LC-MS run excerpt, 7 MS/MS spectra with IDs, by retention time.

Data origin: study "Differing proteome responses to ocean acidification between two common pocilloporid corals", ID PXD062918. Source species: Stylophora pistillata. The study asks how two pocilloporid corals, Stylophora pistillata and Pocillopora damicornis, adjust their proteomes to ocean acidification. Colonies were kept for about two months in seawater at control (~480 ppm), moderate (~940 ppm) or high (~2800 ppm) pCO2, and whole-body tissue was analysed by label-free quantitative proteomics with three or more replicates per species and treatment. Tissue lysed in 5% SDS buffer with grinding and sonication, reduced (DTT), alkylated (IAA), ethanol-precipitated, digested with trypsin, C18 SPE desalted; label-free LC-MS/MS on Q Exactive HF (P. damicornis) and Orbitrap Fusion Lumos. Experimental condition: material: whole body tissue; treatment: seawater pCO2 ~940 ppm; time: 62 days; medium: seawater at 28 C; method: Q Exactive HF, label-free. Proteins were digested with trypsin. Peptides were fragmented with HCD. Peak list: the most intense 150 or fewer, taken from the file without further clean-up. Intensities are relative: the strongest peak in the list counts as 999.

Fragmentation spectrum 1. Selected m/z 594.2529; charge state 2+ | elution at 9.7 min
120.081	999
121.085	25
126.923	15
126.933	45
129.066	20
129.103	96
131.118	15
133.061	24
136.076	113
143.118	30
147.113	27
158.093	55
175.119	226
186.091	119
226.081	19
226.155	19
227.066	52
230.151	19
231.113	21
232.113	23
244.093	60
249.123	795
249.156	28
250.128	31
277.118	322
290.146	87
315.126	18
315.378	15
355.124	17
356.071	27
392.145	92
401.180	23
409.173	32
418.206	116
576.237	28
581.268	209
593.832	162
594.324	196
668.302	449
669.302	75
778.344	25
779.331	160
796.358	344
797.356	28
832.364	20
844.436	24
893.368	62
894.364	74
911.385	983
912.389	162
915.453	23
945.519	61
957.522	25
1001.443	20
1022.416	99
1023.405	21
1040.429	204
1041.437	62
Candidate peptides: {"FEDQSYQDR": "99%"}
Modified residues: none
Elemental formula: C50H70N14O20
Calculated mass: 1186.4891 Da
Explained intensity: 83%
Bond coverage: 8 of 8
Protein: Calreticulin (Calr, A0A2B4R4E2)
Position in protein: 28-36
Taxon: Stylophora pistillata
Order taken from the database: none
Ion assignments: 120.08 (imm(F)); 121.09 (imm(F) 13C); 136.08 (imm(Y)); 158.09 (y1-NH3); 175.12 (y1); 244.09 (DQ internal); 249.12 (a2); 250.13 (a2 13C); 277.12 (b2); 290.15 (y2); 392.15 (b3); 401.18 (y3-NH3); 418.21 (y3); 581.27 (y4); 668.30 (y5); 669.30 (y5 13C); 778.34 (y6-H2O); 779.33 (y6-NH3); 796.36 (y6); 797.36 (y6 13C); 893.37 (y7-H2O); 894.36 (y7-NH3); 911.39 (y7); 912.39 (y7 13C); 1022.42 (y8-H2O); 1023.41 (y8-NH3); 1040.43 (y8); 1041.44 (y8 13C)

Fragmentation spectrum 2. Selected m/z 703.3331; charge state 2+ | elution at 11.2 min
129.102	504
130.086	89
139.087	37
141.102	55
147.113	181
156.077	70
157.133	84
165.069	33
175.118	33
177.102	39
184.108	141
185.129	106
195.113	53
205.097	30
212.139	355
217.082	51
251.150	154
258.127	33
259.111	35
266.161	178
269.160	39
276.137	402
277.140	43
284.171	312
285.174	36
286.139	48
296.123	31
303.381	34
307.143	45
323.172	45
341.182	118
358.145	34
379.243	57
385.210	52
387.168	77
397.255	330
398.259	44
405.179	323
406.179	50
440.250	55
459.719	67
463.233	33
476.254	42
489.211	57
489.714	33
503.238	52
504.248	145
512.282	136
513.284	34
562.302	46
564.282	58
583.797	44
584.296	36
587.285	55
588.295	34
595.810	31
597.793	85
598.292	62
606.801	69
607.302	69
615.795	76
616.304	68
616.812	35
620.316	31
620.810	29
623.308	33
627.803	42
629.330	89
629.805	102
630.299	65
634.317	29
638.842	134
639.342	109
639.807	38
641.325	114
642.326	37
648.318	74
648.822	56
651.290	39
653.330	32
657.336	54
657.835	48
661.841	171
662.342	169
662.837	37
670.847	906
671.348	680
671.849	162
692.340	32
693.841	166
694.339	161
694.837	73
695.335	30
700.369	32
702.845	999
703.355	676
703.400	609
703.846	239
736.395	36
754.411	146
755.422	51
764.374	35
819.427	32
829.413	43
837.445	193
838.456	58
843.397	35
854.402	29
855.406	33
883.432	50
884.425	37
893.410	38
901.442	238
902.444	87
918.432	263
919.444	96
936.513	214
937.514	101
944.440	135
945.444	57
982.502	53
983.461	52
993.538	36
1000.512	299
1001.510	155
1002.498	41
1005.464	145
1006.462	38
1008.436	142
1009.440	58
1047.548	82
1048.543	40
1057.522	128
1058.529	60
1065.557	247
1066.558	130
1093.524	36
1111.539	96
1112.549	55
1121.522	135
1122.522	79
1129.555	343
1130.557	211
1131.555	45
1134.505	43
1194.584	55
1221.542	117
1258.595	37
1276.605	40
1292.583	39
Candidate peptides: {"IASESPEQTGVC(cam)K": "90%"}
Modified residues: carbamidomethylation on C12
Elemental formula: C57H96N16O23S
Calculated mass: 1404.6555 Da
Explained intensity: 12%
Bond coverage: 10 of 12
Protein: Cold shock domain-containing protein C2 (Csdc2, A0A2B4SAC9)
Position in protein: 64-76
Taxon: Stylophora pistillata
Order taken from the database: P6-E7, G10-V11
Ion assignments: 129.10 (y1-H2O); 130.09 (y1-NH3); 147.11 (y1); 157.13 (a2); 185.13 (b2); 307.14 (y2); 459.72 (y8^2); 463.23 (y4); 503.24 (y9^2); 564.28 (y5); 692.34 (y6); 918.43 (y8); 919.44 (y8 13C); 1005.46 (y9); 1006.46 (y9 13C); 1134.51 (y10); 1221.54 (y11); 1292.58 (y12)
Likely interfering peptide: M(ox)KEVM(ox)LEDLHK/2 at m/z 702.85, with 276.14 (b2); 284.17 (y2); 397.26 (y3); 405.18 (b3); 504.25 (b4); 512.28 (y4); 641.33 (y5); 754.41 (y6); 893.41 (b7); 901.44 (y7); 1000.51 (y8); 1008.44 (b8); 1121.52 (b9); 1129.56 (y9)

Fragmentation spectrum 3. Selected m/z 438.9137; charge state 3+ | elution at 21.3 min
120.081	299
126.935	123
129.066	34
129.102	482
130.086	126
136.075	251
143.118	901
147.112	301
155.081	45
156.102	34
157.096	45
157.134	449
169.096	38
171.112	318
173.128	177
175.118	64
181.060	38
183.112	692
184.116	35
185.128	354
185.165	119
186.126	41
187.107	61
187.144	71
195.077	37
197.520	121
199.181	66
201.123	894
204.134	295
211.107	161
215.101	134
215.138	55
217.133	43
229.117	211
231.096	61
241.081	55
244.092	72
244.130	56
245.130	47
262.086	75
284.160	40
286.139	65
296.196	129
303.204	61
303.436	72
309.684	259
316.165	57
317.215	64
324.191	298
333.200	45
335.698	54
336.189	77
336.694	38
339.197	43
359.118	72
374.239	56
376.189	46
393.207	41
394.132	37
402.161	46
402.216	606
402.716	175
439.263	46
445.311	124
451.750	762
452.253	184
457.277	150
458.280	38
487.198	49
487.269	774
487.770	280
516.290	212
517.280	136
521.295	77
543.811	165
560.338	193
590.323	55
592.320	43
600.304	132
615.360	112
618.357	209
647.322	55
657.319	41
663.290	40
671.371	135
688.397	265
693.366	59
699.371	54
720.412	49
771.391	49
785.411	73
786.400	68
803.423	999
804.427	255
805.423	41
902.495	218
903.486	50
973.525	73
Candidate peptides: {"EVIAVDQDKLGK": "99%"}
Modified residues: none
Elemental formula: C57H99N15O20
Calculated mass: 1313.7191 Da
Explained intensity: 68%
Bond coverage: 10 of 11
Protein: Alpha-galactosidase (NAGA, A0A2B4STA5)
Position in protein: 311-322
Taxon: Stylophora pistillata
Order taken from the database: E1-V2
Ion assignments: 129.10 (y1-H2O); 130.09 (y1-NH3); 143.12 (AV-CO internal); 147.11 (y1); 157.13 (IA-CO internal); 171.11 (AV internal); 185.13 (IA internal); 187.11 (y2-NH3); 201.12 (a2); 204.13 (y2); 211.11 (b2-H2O); 215.10 (VD internal); 229.12 (b2); 244.09 (DQ internal); 244.13 (DK internal); 286.14 (AVD internal); 317.22 (y3); 324.19 (b3-H2O); 335.70 (y6-H2O^2); 336.19 (y6-NH3^2); 336.69 (y6-NH3^2 13C); 359.12 (DQD internal); 393.21 (y7-H2O^2); 402.22 (y7^2); 402.72 (y7^2 13C); 445.31 (y4); 451.75 (y8^2); 452.25 (y8^2 13C); 487.27 (y9^2); 487.77 (y9^2 13C); 543.81 (y10^2); 560.34 (y5); 671.37 (y6-NH3); 688.40 (y6); 785.41 (y7-H2O); 786.40 (y7-NH3); 803.42 (y7); 804.43 (y7 13C); 805.42 (y7 13C2); 902.50 (y8); 973.53 (y9)

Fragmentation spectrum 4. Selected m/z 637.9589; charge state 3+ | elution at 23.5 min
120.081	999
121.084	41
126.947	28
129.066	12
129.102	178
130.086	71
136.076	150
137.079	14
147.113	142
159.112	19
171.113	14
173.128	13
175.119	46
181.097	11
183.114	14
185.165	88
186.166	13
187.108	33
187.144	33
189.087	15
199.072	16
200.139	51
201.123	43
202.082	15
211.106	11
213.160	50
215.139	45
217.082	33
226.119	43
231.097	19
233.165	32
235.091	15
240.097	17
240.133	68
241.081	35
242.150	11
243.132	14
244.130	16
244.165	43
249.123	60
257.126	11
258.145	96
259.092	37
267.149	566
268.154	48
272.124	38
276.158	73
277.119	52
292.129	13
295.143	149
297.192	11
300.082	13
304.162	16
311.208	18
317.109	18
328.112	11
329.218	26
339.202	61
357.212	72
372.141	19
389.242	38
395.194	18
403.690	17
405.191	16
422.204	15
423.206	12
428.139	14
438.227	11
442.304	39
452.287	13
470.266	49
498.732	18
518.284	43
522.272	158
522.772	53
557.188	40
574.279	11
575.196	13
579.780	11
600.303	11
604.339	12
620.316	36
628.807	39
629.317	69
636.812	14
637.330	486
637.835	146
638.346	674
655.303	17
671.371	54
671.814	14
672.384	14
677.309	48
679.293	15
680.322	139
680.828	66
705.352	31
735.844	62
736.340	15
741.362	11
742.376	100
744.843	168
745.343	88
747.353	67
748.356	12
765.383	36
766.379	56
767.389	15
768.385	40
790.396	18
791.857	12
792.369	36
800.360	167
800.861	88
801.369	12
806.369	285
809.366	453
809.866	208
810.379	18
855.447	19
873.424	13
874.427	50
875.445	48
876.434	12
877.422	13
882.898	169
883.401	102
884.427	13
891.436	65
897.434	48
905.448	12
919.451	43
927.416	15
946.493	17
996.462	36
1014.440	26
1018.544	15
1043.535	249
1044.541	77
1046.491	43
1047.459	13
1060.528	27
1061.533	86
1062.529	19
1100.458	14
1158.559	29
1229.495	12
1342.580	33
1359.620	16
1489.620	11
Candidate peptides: {"FFEESNDPAKNDEIEK": "99%"}
Modified residues: none
Elemental formula: C83H122N20O32
Calculated mass: 1910.8534 Da
Explained intensity: 55%
Bond coverage: 12 of 15
Protein: Very long-chain specific acyl-CoA dehydrogenase, mitochondrial (ACADVL, A0A2B4RY02)
Position in protein: 79-94
Taxon: Stylophora pistillata
Order taken from the database: S5-N6, P8-A9, N11-D12
Ion assignments: 120.08 (imm(F)); 121.08 (imm(F) 13C); 129.10 (y1-H2O); 130.09 (y1-NH3); 147.11 (y1); 189.09 (ES-CO internal); 199.07 (ES-H2O internal); 200.14 (AK internal); 202.08 (SN internal); 215.14 (EI-CO internal); 217.08 (ES internal); 231.10 (EE-CO internal); 241.08 (EE-H2O internal); 243.13 (EI internal); 249.12 (FE-CO internal); 258.15 (y2-H2O); 259.09 (EE internal); 267.15 (a2); 268.15 (a2 13C); 276.16 (y2); 277.12 (FE internal); 295.14 (b2); 297.19 (PAK internal); 317.11 (SND internal); 389.24 (y3); 438.23 (y7^2); 518.28 (y4); 522.27 (y9^2); 522.77 (y9^2 13C); 579.78 (y10^2); 655.30 (PAKNDE internal); 671.81 (y12-NH3^2); 680.32 (y12^2); 680.83 (y12^2 13C); 735.84 (y13-H2O^2); 736.34 (y13-H2O^2 13C); 744.84 (y13^2); 745.34 (y13^2 13C); 747.35 (y6); 748.36 (y6 13C); 800.36 (y14-H2O^2); 800.86 (y14-H2O^2 13C); 801.37 (y14-H2O^2 13C2); 809.37 (y14^2); 809.87 (y14^2 13C); 875.45 (y7); 882.90 (y15^2); 883.40 (y15^2 13C); 1043.54 (y9); 1044.54 (y9 13C); 1158.56 (y10)

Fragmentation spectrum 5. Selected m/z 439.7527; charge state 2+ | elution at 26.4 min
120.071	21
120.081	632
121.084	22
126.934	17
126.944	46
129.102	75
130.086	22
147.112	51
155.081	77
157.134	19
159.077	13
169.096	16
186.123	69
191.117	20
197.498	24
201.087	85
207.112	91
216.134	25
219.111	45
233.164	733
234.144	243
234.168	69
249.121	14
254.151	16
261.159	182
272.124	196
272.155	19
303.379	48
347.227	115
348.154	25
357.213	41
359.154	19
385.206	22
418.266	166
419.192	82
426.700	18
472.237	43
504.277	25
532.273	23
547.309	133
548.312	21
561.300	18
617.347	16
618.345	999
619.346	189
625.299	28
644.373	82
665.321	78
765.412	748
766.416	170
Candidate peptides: {"IFAEALSK": "99%"}
Modified residues: none
Elemental formula: C41H67N9O12
Calculated mass: 877.4909 Da
Explained intensity: 86%
Bond coverage: 7 of 7
Protein: Tropomodulin-1 (TMOD1, A0A2B4RSN8)
Position in protein: 250-257
Taxon: Stylophora pistillata
Order taken from the database: none
Ion assignments: 120.08 (imm(F)); 121.08 (imm(F) 13C); 129.10 (y1-H2O); 130.09 (y1-NH3); 147.11 (y1); 191.12 (FA-CO internal); 201.09 (AE internal); 216.13 (y2-H2O); 219.11 (FA internal); 233.16 (a2); 234.14 (y2); 234.17 (a2 13C); 261.16 (b2); 272.12 (AEA internal); 347.23 (y3); 348.15 (FAE internal); 385.21 (AEAL internal); 418.27 (y4); 419.19 (FAEA internal); 504.28 (a5); 532.27 (b5); 547.31 (y5); 548.31 (y5 13C); 618.35 (y6); 619.35 (y6 13C); 765.41 (y7); 766.42 (y7 13C)

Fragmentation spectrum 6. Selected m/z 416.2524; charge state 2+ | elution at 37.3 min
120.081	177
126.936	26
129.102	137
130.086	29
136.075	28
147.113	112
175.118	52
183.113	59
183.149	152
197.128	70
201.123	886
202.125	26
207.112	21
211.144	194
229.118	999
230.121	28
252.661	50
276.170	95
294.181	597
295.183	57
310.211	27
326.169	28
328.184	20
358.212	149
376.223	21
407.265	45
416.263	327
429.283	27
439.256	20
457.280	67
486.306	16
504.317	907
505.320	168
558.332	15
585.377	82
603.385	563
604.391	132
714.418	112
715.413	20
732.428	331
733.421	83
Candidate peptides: {"VEVPIFK": "99%"}
Modified residues: none
Elemental formula: C41H66N8O10
Calculated mass: 830.4902 Da
Explained intensity: 89%
Bond coverage: 6 of 6
Protein: Vigilin (Hdlbp, A0A2B4S3F2)
Position in protein: 595-601
Taxon: Stylophora pistillata
Order taken from the database: none
Ion assignments: 120.08 (imm(F)); 129.10 (y1-H2O); 130.09 (y1-NH3); 147.11 (y1); 183.15 (PI-CO internal); 197.13 (VP internal); 201.12 (a2); 202.13 (a2 13C); 211.14 (PI internal); 229.12 (b2); 230.12 (b2 13C); 252.66 (y4^2); 276.17 (y2-H2O); 294.18 (y2); 295.18 (y2 13C); 310.21 (VPI internal); 326.17 (EVP internal); 328.18 (b3); 358.21 (PIF internal); 407.27 (y3); 439.26 (EVPI internal); 457.28 (VPIF internal); 486.31 (y4-H2O); 504.32 (y4); 505.32 (y4 13C); 603.39 (y5); 604.39 (y5 13C); 714.42 (y6-H2O); 732.43 (y6)

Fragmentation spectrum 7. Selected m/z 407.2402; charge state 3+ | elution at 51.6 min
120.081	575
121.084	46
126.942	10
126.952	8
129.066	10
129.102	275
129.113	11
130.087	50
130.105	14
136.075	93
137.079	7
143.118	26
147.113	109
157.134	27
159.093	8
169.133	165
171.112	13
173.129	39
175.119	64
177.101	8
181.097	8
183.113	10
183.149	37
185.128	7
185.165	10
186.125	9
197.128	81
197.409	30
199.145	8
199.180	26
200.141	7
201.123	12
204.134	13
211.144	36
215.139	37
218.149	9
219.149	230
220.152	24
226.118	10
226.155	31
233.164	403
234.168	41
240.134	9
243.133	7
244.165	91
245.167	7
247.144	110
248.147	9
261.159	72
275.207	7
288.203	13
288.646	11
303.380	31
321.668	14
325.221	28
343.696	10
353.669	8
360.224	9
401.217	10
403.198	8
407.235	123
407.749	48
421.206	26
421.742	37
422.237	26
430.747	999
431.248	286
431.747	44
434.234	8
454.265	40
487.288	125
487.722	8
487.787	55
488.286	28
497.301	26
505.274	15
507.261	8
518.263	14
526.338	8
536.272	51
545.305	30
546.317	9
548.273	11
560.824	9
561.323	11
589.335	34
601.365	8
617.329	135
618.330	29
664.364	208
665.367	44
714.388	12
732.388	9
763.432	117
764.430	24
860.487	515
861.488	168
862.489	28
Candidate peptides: {"VFIPVKEYPK": "99%"}
Modified residues: none
Elemental formula: C61H94N12O14
Calculated mass: 1218.7012 Da
Explained intensity: 86%
Bond coverage: 8 of 9
Protein: KH domain-containing, RNA-binding, signal transduction-associated protein 2 (khdrbs2, A0A2B4SRE1)
Position in protein: 117-126
Taxon: Stylophora pistillata
Order taken from the database: E7-Y8
Ion assignments: 120.08 (imm(F)); 121.08 (imm(F) 13C); 129.10 (y1-H2O); 130.09 (y1-NH3); 130.11 (y1-H2O 13C); 136.08 (imm(Y)); 137.08 (imm(Y) 13C); 147.11 (y1); 169.13 (PV-CO internal); 183.15 (IP-CO internal); 197.13 (PV internal); 211.14 (IP internal); 219.15 (a2); 220.15 (a2 13C); 226.16 (y2-H2O); 233.16 (FI-CO internal); 234.17 (FI-CO internal 13C); 244.17 (y2); 245.17 (y2 13C); 247.14 (b2); 248.15 (b2 13C); 261.16 (FI internal); 325.22 (PVK internal); 360.22 (b3); 403.20 (KEY-H2O internal); 421.21 (KEY internal); 421.74 (y7-H2O^2); 422.24 (y7-NH3^2); 430.75 (y7^2); 431.25 (y7^2 13C); 431.75 (y7^2 13C2); 454.27 (PVKE internal); 487.29 (y8^2); 487.79 (y8^2 13C); 488.29 (y8^2 13C2); 518.26 (y4-H2O); 536.27 (y4); 560.82 (y9^2); 561.32 (y9^2 13C); 617.33 (PVKEY internal); 618.33 (PVKEY internal 13C); 664.36 (y5); 665.37 (y5 13C); 763.43 (y6); 764.43 (y6 13C); 860.49 (y7); 861.49 (y7 13C); 862.49 (y7 13C2)